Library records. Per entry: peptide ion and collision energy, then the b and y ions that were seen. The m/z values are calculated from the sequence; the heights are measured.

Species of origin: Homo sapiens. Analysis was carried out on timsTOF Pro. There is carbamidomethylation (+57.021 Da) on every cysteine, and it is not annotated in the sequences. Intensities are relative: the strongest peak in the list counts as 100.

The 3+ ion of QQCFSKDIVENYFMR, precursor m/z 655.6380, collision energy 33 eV
257.12/25.2 (b2)
306.16/100.0 (y2)
308.65/64.4 (y4^2)
365.67/56.0 (y5^2)
417.16/30.7 (b3)
447.69/43.6 (b7^2)
453.23/34.2 (y3)
479.73/47.5 (y7^2)
553.77/45.6 (b9^2)
616.29/42.6 (y4)
618.29/25.7 (b10^2)
651.26/43.6 (b5)
657.83/41.1 (y10^2)
701.35/53.0 (y11^2)
730.33/90.1 (y5)
774.88/15.8 (y12^2)
830.38/13.9 (b13^2)
854.89/56.0 (y13^2)
859.38/58.9 (y6)
894.38/25.2 (b7)
918.92/31.2 (y14^2)
958.45/66.4 (y7)
1007.46/11.9 (b8)
1071.53/37.1 (y8)
1186.56/23.8 (y9)

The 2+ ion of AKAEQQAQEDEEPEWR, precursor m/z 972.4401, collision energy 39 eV
361.20/58.2 (y2)
587.29/84.9 (y4)
716.34/100.0 (y5)
727.37/72.1 (b7)
855.43/11.6 (b8)
960.41/11.6 (y7)
1089.45/36.0 (y8)
1099.50/77.9 (b10)
1217.51/31.4 (y9)

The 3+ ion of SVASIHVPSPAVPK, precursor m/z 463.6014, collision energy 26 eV
511.32/75.0 (y5)
566.33/100.0 (y11^2)
595.32/57.8 (b6)
598.36/44.0 (y6)
694.39/19.8 (b7)
695.41/86.2 (y7)
794.48/58.6 (y8)
931.54/49.1 (y9)

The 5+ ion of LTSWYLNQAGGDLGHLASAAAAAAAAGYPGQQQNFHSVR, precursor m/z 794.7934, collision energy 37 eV
274.19/14.8 (y2)
361.22/15.9 (y3)
488.25/8.7 (b4)
498.28/20.9 (y4)
600.80/17.2 (y10^2)
645.35/10.1 (y5)
649.32/100.0 (y11^2)
651.31/3.4 (b5)
730.86/24.3 (y12^2)
759.37/25.9 (y13^2)
759.39/16.1 (y6)
764.40/2.4 (b6)
794.88/34.4 (y14^2)
807.39/15.9 (b15^2)
830.40/33.3 (y15^2)
865.92/29.9 (y16^2)
887.45/5.6 (y7)
899.45/39.2 (b17^2)
901.44/15.3 (y17^2)
942.97/20.4 (b18^2)
978.48/28.3 (b19^2)
1006.50/18.2 (b8)
1014.00/22.0 (b20^2)
1015.51/11.9 (y8)
1049.52/28.6 (b21^2)
1200.59/14.8 (y10)
1297.64/9.8 (y11)

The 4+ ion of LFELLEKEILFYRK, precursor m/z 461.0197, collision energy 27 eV
466.28/37.8 (y3)
613.35/55.6 (y4)
613.35/68.9 (y9^2)
726.43/42.2 (y5)
726.43/42.2 (y11^2)
839.51/100.0 (y6)
968.56/17.0 (y7)
1096.65/29.6 (y8)

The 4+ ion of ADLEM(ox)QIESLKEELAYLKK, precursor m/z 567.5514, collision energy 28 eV
275.21/100.0 (y2)
300.16/31.6 (b3)
429.20/63.2 (b4)
551.36/97.4 (y4)
561.33/63.2 (y9^2)
576.23/34.2 (b5)
622.39/48.7 (y5)
637.82/63.2 (b11^2)
661.39/41.9 (y11^2)
704.29/72.7 (b6)
725.91/87.2 (y12^2)
735.48/78.6 (y6)
817.38/44.4 (b7)
846.48/47.9 (y14^2)
864.52/73.5 (y7)
920.00/74.4 (y15^2)
993.56/42.7 (y8)
1121.66/36.7 (y9)

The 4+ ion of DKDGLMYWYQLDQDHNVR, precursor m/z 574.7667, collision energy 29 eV
320.66/56.9 (y5^2)
359.16/100.0 (b3)
384.69/66.9 (y6^2)
388.23/51.7 (y3)
416.18/61.6 (b4)
442.20/75.5 (y7^2)
498.75/72.2 (y8^2)
525.29/59.6 (y4)
529.26/52.3 (b5)
562.78/58.3 (y9^2)
640.32/70.2 (y5)
644.31/74.9 (y10^2)
660.30/97.4 (b6)
737.35/51.7 (y11^2)
768.37/51.0 (y6)
823.37/43.0 (b7)
828.87/53.0 (b13^2)
883.40/33.1 (y7)
884.40/35.8 (y13^2)
996.49/17.9 (y8)
1009.44/19.2 (b8)
1124.54/29.2 (y9)
1287.61/18.5 (y10)

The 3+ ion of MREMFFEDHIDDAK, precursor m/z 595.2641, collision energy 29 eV
218.15/100.0 (y2)
288.15/34.5 (b2)
333.18/35.0 (y3)
407.19/51.0 (y7^2)
417.19/27.7 (b3)
448.20/23.3 (y4)
486.21/36.9 (b7^2)
548.23/4.4 (b4)
561.29/23.8 (y5)
612.25/40.3 (b9^2)
695.30/46.6 (b5)
698.35/45.6 (y6)
726.31/25.2 (b11^2)
783.82/73.8 (b12^2)
813.37/58.3 (y7)
819.34/44.2 (b13^2)
826.87/29.1 (y13^2)
842.37/26.7 (b6)
942.42/31.5 (y8)
971.41/19.9 (b7)
1086.44/4.4 (b8)
1089.48/45.1 (y9)

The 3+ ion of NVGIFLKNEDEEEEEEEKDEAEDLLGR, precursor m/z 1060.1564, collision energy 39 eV
214.12/92.6 (b2)
573.34/74.1 (y5)
644.38/69.1 (b6)
702.38/42.0 (y6)
766.86/48.1 (y13^2)
772.47/33.3 (b7)
902.46/34.6 (y8)
952.92/92.6 (b16^2)
1017.48/65.4 (y9)
1081.49/75.3 (b18^2)
1130.58/100.0 (b10)

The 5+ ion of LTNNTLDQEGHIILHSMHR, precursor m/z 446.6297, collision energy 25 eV
443.22/79.7 (y3)
443.22/39.8 (b4)
530.25/100.0 (y4)
544.27/67.7 (b5)
657.36/88.7 (b6)
665.35/53.4 (y11^2)
667.31/65.4 (y5)
668.83/40.6 (b12^2)
729.38/66.9 (y12^2)
780.39/45.9 (y6)
893.48/27.8 (y7)

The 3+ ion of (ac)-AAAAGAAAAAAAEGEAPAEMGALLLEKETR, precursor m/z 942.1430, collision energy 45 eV
256.13/61.0 (b3)
327.17/100.0 (b4)
384.19/63.5 (b5)
455.22/93.1 (b6)
526.26/40.9 (b7)
597.30/13.2 (b8)
662.35/34.6 (y5)
668.34/15.1 (b9)
775.43/35.8 (y6)
779.42/41.5 (y14^2)
907.97/24.5 (y17^2)
1001.60/35.2 (y8)
1008.01/54.7 (y19^2)
1043.53/28.9 (y20^2)
1114.56/15.1 (y22^2)
1129.66/39.6 (y10)
1249.63/62.3 (y26^2)

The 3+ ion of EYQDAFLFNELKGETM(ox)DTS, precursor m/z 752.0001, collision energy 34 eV
293.11/69.6 (b2)
421.17/60.8 (b3)
469.16/90.2 (y4)
536.20/100.0 (b4)
570.21/20.6 (y5)
607.24/27.4 (b5)
694.31/97.1 (y12^2)
699.25/50.0 (y6)
754.30/70.6 (b6)
756.27/67.6 (y7)
824.38/50.0 (y14^2)
867.39/76.5 (b7)
884.37/8.8 (y8)
893.42/97.1 (b15^2)
997.45/38.2 (y9)
1014.46/43.1 (b8)
1126.49/37.3 (y10)
1128.50/33.3 (b9)
1240.54/85.3 (y11)

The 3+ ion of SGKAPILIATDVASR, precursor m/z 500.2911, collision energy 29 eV
262.15/64.5 (y2)
333.19/52.9 (y3)
344.19/62.6 (b4)
432.26/43.9 (y4)
441.25/16.1 (b5)
547.28/43.2 (y5)
554.33/40.0 (b6)
648.33/45.8 (y6)
667.41/100.0 (b7)
719.37/97.4 (y7)
780.50/24.5 (b8)
832.45/29.0 (y8)
851.53/23.9 (b9)
945.54/25.2 (y9)

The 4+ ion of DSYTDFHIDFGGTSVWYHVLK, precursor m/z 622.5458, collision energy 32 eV
260.20/87.1 (y2)
359.27/35.5 (y3)
423.24/70.3 (y6^2)
496.32/78.7 (y4)
566.81/74.2 (y9^2)
595.32/56.8 (y10^2)
623.83/100.0 (y11^2)
659.39/49.7 (y5)
845.47/41.9 (y6)
879.95/59.4 (y15^2)
944.54/33.5 (y7)
979.42/21.9 (b8)
1011.00/39.4 (y17^2)
1031.57/29.0 (y8)
1132.61/36.8 (y9)